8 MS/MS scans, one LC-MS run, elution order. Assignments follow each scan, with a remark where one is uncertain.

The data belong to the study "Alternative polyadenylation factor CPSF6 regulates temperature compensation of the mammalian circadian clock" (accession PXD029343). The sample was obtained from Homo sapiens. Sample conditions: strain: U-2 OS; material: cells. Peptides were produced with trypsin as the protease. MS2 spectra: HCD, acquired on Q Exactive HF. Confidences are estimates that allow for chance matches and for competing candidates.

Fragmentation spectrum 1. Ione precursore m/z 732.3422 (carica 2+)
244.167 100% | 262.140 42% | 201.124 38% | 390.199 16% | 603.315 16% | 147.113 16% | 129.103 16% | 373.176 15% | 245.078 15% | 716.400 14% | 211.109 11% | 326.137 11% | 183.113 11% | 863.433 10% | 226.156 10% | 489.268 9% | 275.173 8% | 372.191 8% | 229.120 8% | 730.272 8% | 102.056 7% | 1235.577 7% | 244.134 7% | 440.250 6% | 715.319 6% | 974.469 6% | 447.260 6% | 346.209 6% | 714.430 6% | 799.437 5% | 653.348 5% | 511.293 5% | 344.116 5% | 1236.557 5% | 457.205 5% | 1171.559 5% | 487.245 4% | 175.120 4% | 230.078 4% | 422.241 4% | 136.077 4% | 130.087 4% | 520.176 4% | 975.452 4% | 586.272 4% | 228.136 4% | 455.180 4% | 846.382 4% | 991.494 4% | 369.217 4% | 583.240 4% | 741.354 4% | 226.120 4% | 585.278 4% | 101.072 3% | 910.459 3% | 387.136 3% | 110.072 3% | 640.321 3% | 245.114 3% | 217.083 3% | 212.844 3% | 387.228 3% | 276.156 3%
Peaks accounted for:
262.14 → y2
201.12 → a2
390.20 → y3
603.32 → y5
147.11 → y1
129.10 → y1-H2O
373.18 → y3-NH3
245.08 → int DE
716.40 → y6
211.11 → b2-H2O
326.14 → b3-H2O
863.43 → y7
489.27 → y4
372.19 → y3-H2O
229.12 → b2
730.27 → b6-H2O
102.06 → a1
1235.58 → y10
974.47 → y8-NH3
799.44 → y7-CH4SO
457.21 → int NVQN[Deamidated]
1171.56 → y10-CH4SO
130.09 → y1-NH3
520.18 → int DEQM[Oxidation]
228.14 → int LN
455.18 → b4-H2O
991.49 → y8
583.24 → b5-H2O
101.07 → imm(Q)
245.11 → y2-NH3
217.08 → int DE-CO
Peptide: EVDEQM[Oxidation]LNVQN[Deamidated]K (high)
Modifications: oxidation on M6 and deamidation on N11
Explained intensity: 56%
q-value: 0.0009

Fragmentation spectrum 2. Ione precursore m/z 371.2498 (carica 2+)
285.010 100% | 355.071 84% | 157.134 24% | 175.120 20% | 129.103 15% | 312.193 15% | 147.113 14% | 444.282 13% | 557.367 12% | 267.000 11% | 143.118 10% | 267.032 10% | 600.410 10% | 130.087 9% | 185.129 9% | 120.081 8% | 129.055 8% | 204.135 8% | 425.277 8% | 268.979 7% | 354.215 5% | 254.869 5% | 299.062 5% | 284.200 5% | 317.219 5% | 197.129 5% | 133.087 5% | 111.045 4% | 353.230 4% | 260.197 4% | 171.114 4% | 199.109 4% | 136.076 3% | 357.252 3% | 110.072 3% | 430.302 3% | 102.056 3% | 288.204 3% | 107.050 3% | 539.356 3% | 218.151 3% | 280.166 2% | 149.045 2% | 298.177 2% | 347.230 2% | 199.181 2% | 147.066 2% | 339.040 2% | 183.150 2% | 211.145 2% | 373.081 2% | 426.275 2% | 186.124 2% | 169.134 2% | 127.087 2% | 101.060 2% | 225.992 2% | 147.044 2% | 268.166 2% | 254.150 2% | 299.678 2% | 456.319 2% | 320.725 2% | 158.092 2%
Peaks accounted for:
129.10 → y1-H2O
312.19 → b3
147.11 → y1
130.09 → y1-NH3
204.14 → y2
425.28 → b4
284.20 → a3
317.22 → y3
171.11 → a2
199.11 → b2
430.30 → y4
186.12 → y2-H2O
320.73 → y6^2
Peptide: TPLLLGK (fairly high); or IAISPLK (very low)
Modifications: none
Explained intensity: 18%
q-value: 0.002
From protein: Malate dehydrogenase, mitochondrial (MDH2, P40926)

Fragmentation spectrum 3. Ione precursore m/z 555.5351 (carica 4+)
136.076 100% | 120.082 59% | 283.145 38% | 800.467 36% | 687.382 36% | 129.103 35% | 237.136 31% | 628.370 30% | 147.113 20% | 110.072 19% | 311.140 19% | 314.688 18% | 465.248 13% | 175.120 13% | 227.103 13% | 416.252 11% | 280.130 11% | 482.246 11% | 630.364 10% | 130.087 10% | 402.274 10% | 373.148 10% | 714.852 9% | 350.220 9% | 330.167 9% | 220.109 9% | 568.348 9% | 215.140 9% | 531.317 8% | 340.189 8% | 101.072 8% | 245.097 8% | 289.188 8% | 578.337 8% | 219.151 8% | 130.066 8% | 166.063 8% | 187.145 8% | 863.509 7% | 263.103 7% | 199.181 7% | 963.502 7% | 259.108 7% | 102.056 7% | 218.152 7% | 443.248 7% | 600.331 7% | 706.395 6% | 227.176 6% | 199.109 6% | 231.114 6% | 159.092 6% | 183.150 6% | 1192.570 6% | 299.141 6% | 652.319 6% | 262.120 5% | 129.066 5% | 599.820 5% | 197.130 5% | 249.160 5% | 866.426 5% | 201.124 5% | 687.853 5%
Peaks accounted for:
136.08 → imm(Y)
129.10 → y1-H2O
237.14 → b2
628.37 → y6
147.11 → y1
110.07 → imm(H)
314.69 → y6^2
465.25 → b4
130.09 → y1-NH3
402.27 → y4
714.85 → b13^2
350.22 → b3
531.32 → y5
340.19 → int PEI
101.07 → imm(Q)
289.19 → y3
578.34 → b5
102.06 → imm(E)
218.15 → y2
706.40 → b6
201.12 → y2-NH3
Peptide: VHLDIQVGEHANN[Deamidated]YPEIAAK (low); or VHLDIQVGEHAN[Deamidated]NYPEIAAK (low)
From protein: Transmembrane emp24 domain-containing protein 4 (TMED4, Q7Z7H5)

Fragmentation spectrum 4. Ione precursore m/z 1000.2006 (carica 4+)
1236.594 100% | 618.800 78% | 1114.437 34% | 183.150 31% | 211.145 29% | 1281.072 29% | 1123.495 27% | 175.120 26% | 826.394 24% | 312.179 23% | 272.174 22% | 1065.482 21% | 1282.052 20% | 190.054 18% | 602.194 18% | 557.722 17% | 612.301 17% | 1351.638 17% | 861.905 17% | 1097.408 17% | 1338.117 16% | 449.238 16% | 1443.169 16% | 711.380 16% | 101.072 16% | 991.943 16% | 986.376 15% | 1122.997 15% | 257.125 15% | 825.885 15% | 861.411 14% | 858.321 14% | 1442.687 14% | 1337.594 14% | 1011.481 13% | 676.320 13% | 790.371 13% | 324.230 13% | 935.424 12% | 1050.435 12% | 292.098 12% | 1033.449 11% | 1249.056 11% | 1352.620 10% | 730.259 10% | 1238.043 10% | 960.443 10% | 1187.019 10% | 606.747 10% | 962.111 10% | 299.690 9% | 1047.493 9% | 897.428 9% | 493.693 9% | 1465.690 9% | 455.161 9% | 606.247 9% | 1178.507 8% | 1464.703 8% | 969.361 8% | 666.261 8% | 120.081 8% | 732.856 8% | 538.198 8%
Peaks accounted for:
1236.59 → y10
618.80 → y10^2
1114.44 → b9
183.15 → int PL-CO
211.15 → int PL
1281.07 → y22^2
1123.50 → y19^2 iso1
175.12 → y1
826.39 → y6
312.18 → y2
1065.48 → y18^2
602.19 → b5
612.30 → y4
1351.64 → y11
1097.41 → b9-NH3
449.24 → y3
711.38 → y5
101.07 → imm(Q)
991.94 → y17^2
986.38 → b8
1123.00 → y19^2
257.13 → int QQ
825.89 → y14^2
861.41 → y15^2
858.32 → b7
1442.69 → y25^2
1337.59 → y23^2
1011.48 → y8
676.32 → y11^2
790.37 → y13^2
324.23 → int PLL
292.10 → int M[Dioxidation]Q
730.26 → b6
1187.02 → y20^2
962.11 → y25^3
1047.49 → y27^3
897.43 → y7
455.16 → int YM[Dioxidation]Q
1178.51 → y20-NH3^2
1464.70 → y12
969.36 → b8-NH3
120.08 → imm(F)
732.86 → y12^2
Peptide: GSMYM[Dioxidation]QQQQPLLSTQDFNM[Oxidation]AADIDPQNADVYHHR (low); or GSM[Dioxidation]YMQQQQPLLSTQDFNM[Oxidation]AADIDPQNADVYHHR (very low)
From protein: Mitochondrial import receptor subunit TOM70 (TOMM70, O94826)

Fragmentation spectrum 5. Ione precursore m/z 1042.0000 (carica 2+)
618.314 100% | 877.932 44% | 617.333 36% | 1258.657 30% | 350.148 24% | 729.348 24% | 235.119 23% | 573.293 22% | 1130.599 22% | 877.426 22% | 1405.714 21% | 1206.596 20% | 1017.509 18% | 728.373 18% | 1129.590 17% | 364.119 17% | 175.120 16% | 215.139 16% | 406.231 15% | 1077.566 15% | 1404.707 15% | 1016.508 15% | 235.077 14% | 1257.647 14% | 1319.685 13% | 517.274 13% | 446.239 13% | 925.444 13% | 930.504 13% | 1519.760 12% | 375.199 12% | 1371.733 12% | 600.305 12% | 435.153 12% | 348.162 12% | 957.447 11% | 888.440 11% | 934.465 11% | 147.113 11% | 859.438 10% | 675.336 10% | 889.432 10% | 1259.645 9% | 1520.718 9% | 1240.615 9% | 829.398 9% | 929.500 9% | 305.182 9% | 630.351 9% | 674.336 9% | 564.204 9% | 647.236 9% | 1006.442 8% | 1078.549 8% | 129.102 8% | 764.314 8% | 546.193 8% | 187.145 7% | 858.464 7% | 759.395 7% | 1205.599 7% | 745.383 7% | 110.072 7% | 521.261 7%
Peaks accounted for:
618.31 → y6
729.35 → y7-NH3
1206.60 → y11
364.12 → int TM[Oxidation]D
406.23 → y4
1077.57 → y10
1319.69 → y12
930.50 → y9
1519.76 → y14
600.31 → y6-H2O
435.15 → int TM[Oxidation]DA
147.11 → y1
859.44 → y8
305.18 → y3
1006.44 → b9
129.10 → y1-H2O
764.31 → b7
521.26 → y5
Peptide: VTTM[Oxidation]DAELEFAIQPN[Deamidated]TTGK (fairly high)
Modifications: oxidation on M4 and deamidation on N15
Explained intensity: 33%
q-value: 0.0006

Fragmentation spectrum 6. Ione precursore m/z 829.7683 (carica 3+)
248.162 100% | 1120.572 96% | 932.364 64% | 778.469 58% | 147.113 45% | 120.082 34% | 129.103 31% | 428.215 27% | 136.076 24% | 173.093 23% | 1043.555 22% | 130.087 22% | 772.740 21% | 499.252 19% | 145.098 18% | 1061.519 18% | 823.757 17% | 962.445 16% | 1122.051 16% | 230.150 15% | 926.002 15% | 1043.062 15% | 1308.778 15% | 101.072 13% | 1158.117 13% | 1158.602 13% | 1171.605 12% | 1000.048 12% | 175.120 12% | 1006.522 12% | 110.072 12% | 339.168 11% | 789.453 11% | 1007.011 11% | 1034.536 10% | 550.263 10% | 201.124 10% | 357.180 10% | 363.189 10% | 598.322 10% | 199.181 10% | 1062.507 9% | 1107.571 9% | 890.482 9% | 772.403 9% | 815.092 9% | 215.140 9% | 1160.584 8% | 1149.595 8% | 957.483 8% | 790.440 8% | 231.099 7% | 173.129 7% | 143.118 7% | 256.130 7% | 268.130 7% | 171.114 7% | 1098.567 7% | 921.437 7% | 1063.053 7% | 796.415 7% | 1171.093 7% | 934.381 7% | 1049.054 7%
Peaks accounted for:
248.16 → y2
1120.57 → b21^2
932.36 → b9
778.47 → y14^2
147.11 → y1
120.08 → imm(F)
129.10 → y1-H2O
136.08 → imm(Y)
173.09 → b2
130.09 → y1-NH3
772.74 → y21^3 iso1
145.10 → a2
823.76 → parent-H2O^3
230.15 → y2-H2O
926.00 → y17^2
1043.06 → y19^2
1158.12 → y21^2
1171.61 → b22^2 iso1
1006.52 → b19^2
1034.54 → y19-NH3^2
363.19 → y3
1107.57 → y20^2
890.48 → y16^2
772.40 → y21^3
1149.60 → y21-NH3^2
231.10 → int TE
143.12 → int VA-CO
256.13 → b3-H2O
171.11 → int VA
1098.57 → y20-H2O^2
1063.05 → b20^2
1171.09 → b22^2
Peptide: TATESFASDPILYRPVAVALDTK + a sodium ion in place of a proton (+21.982 Da) (site open) (low)

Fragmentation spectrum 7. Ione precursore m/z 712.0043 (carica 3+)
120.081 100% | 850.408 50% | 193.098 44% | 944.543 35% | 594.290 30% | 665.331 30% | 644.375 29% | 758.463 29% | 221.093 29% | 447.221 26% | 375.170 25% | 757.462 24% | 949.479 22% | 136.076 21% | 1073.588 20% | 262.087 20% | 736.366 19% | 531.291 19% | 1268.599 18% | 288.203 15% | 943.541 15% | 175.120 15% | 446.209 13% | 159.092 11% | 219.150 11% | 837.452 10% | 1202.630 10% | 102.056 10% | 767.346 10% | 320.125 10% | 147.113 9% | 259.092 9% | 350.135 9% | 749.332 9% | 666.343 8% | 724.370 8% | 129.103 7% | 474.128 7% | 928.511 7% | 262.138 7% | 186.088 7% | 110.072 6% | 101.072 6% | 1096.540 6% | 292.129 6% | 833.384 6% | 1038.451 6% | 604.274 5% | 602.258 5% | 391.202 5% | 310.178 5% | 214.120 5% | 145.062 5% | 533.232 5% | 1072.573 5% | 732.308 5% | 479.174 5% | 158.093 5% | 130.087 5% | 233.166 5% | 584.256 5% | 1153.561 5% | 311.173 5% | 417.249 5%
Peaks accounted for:
120.08 → imm(F)
850.41 → y8
594.29 → y5
665.33 → y6
447.22 → y4
375.17 → b3
949.48 → y9
262.09 → b2
736.37 → y7
1268.60 → y12
446.21 → b4
767.35 → b7
320.13 → int N[Deamidated]GF
147.11 → y1
749.33 → b7-H2O
129.10 → y1-H2O
262.14 → y2
186.09 → int NA
101.07 → imm(Q)
1096.54 → y10
833.38 → y8-NH3
1038.45 → b10
602.26 → b6-H2O
214.12 → int VN
158.09 → int NA-CO
130.09 → y1-NH3
1153.56 → y11
311.17 → b3-CH4SO
Peptide: M[Oxidation]NLASSFVN[Deamidated]GFVNAAFGQDK (high)
Modifications: oxidation on M1 and deamidation on N9
Explained intensity: 50%
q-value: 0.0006
From protein: 26S proteasome non-ATPase regulatory subunit 2 (PSMD2, Q13200)

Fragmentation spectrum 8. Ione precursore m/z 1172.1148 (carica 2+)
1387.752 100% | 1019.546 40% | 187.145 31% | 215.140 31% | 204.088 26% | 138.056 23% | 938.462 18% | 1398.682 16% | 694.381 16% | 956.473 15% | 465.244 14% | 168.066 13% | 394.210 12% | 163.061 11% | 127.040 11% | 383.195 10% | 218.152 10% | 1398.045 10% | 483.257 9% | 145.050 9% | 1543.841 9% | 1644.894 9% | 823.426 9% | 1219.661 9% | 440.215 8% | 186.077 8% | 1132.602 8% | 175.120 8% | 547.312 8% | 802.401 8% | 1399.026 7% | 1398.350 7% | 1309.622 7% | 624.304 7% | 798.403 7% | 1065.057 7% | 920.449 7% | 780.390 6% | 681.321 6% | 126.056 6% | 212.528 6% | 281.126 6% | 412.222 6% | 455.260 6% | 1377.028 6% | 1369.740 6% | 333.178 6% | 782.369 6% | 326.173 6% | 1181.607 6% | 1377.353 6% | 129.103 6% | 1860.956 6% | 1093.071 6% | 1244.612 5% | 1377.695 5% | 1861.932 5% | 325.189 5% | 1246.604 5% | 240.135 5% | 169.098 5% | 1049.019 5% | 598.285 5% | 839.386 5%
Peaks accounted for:
1387.75 → y13
1019.55 → y9
187.15 → int TI-CO
215.14 → int TI
938.46 → b11-H2O
694.38 → y6
956.47 → b11
465.24 → b6-H2O
383.20 → int PGLN[Deamidated]
218.15 → y2
483.26 → b6
1543.84 → y15
1644.89 → y16
823.43 → y7
1219.66 → y11
547.31 → y5
681.32 → b8-H2O
455.26 → a6
1369.74 → y13-H2O
333.18 → y3
782.37 → b9-H2O
326.17 → int PVE
129.10 → y1-H2O
1860.96 → y18
1093.07 → y22^2
325.19 → int GPGL
169.10 → int PA
598.29 → b7
839.39 → b10-H2O
Peptide: ASGPGLN[Deamidated]TTGVPASLPVEFTIDAK (high)
Modifications: deamidation on N7
Explained intensity: 58%
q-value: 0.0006
From protein: Filamin-A (FLNA, P21333)